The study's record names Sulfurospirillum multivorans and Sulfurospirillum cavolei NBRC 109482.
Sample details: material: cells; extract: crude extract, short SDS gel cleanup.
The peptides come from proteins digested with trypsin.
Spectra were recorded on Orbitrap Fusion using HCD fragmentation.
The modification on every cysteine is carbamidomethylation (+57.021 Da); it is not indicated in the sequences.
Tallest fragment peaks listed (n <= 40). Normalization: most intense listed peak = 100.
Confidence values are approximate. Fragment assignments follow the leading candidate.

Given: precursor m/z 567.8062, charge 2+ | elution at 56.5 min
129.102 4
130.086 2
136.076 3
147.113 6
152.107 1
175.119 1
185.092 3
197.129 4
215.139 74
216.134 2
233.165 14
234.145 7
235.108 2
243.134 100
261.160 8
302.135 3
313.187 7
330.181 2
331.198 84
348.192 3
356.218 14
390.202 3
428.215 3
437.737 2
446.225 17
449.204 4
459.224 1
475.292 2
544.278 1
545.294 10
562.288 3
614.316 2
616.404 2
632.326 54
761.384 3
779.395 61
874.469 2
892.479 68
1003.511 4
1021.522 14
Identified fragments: 147.113 = y1 +K, 234.145 = y2 +S, 331.198 = y3 +P, 446.225 = y4 +D, 545.294 = y5 +V, 632.326 = y6 +S, 779.395 = y7 +F, 390.202 = y7^2+, 892.479 = y8 +L, 1021.522 = y9 +E, 243.134 = b2 +LE, 356.218 = b3 +L, 129.102 = y1-H2O, 130.086 = y1-NH3, 216.134 = y2-H2O, 313.187 = y3-H2O, 428.215 = y4-H2O, 614.316 = y6-H2O, 761.384 = y7-H2O, 874.469 = y8-H2O, 437.737 = y8-H2O^2+, 1003.511 = y9-H2O, 215.139 = a2, 185.092 = internal-PS, 233.165 = internal-LF-CO, 235.108 = internal-FS, 261.160 = internal-LF, 302.135 = internal-SVD, 330.181 = internal-LFS-H2O, 348.192 = internal-LFS, 449.204 = internal-FSVD
Putative peptide: LELFSVDPSK
Reliability: firm
Mods: none
Formula: C52H83N11O17
Theoretical neutral mass: 1133.5968 Da
Intensity explained: 97%
Bonds covered: 9 of 9
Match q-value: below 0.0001